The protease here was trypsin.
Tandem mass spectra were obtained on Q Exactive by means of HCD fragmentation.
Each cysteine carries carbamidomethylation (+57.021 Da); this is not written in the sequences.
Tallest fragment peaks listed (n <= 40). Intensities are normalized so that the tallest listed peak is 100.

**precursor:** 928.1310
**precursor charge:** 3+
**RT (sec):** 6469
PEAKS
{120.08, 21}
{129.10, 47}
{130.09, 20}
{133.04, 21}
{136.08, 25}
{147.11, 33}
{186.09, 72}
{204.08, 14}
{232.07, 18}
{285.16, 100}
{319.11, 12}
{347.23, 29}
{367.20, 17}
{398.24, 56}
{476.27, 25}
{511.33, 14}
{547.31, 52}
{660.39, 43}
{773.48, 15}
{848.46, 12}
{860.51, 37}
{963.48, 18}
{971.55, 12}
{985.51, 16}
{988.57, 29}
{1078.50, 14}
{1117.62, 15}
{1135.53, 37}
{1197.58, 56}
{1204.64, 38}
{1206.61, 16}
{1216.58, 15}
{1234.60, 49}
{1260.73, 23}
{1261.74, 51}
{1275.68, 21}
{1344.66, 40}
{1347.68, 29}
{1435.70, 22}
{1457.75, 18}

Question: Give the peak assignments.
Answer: 147.11: y1 +K | 347.23: y3 +TV | 476.27: y4 +E | 547.31: y5 +A | 660.39: y6 +I | 773.48: y7 +I | 860.51: y8 +S | 988.57: y9 +Q | 1117.62: y10 +E | 1204.64: y11 +S | 1275.68: y12 +A | 1435.70: y13 +C | 848.46: b8 | 963.48: b9 +D | 1078.50: b10 +N(deam) | 1135.53: b11 +G | 1234.60: b12 +V | 1347.68: b13 +I | 129.10: y1-H2O | 130.09: y1-NH3 | 971.55: y9-NH3 | 1216.58: b12-H2O | 204.08: int CA-CO | 232.07: int CA | 319.11: int CAS | 120.08: imm(F) | 133.04: imm(C(cam))

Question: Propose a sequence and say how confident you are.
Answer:
- KVIGSDTFDN(deam)GVICASEQSIIAETVK	near certain

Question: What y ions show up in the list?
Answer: y1, y3, y4, y5, y6, y7, y8, y9, y10, y11, y12 and y13.

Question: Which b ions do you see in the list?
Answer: b8, b9, b10, b11, b12 and b13.